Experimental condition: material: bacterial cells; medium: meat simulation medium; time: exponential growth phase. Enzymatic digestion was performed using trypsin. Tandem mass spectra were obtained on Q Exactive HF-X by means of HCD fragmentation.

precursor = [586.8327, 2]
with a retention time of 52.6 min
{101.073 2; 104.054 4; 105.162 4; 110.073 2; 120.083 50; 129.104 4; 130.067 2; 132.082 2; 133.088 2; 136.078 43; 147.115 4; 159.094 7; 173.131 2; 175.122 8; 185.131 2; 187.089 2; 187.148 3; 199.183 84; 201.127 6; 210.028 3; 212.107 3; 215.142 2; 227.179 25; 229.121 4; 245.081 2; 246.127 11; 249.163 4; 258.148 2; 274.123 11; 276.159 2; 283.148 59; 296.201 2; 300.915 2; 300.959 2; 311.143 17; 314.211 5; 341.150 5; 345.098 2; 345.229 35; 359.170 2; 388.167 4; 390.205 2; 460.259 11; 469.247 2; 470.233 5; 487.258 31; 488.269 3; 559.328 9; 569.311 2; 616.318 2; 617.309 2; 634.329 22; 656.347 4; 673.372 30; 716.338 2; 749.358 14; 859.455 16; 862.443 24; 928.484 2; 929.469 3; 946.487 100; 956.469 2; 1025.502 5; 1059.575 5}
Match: LISWNVN[Deamidated]GIR (prob. 0.99)
Mods: deamidation on N7
Formula: C53H85N15O15
Calculated monoisotopic mass: 1171.6350 Da
Error: +13.5 ppm
Backbone bonds with an ion: 8 of 9
Observed mass: 1171.651 Da
Peak annotations: y8 946.487, a2 199.183, y3 345.229, y6 673.372, b2 227.179, y7 859.455, y4 460.259, internal-SW 274.123, internal-SW-CO 246.127, y5 559.328, y1 175.122, immonium W 159.094, internal-IS 201.127, b3 314.211, y9 1059.575, internal-SWN 388.167, y6-NH3 656.347, y8-NH3 929.469, b3-H2O 296.201, y8-H2O 928.484, internal-IS-CO 173.131